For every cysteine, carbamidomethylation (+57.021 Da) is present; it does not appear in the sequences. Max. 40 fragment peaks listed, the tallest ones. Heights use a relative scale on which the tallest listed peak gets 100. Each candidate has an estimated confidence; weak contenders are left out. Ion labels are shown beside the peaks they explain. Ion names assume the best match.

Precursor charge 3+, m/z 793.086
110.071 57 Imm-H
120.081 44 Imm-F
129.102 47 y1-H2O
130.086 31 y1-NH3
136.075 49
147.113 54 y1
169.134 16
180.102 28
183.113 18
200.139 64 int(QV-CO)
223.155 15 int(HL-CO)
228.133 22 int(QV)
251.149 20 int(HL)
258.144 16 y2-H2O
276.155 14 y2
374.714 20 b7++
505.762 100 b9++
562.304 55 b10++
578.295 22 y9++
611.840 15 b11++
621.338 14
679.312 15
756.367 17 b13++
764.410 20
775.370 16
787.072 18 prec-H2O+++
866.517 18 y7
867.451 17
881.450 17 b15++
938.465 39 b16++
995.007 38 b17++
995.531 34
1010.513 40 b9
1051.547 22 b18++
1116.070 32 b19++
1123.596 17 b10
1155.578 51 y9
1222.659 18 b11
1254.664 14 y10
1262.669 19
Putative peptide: HGRGQVLFDLVCEHLNLLEK - high, 99%
Calculated monoisotopic mass: 2376.2372 Da
Explained intensity: 79%
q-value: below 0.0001
Order not shown by the fragments: H1-L7, F8-D9, C12-E13, H14-L15

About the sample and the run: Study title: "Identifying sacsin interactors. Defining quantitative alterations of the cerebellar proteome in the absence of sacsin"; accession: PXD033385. Species in the dataset: Homo sapiens and Mus musculus. The sample: strain: C57BL/6; material: cerebellum; genotype: wild type; extract: whole tissue lysate (8 M urea); method: Orbitrap Exploris 480. Proteins were cut into peptides with trypsin. Fragmentation type: HCD.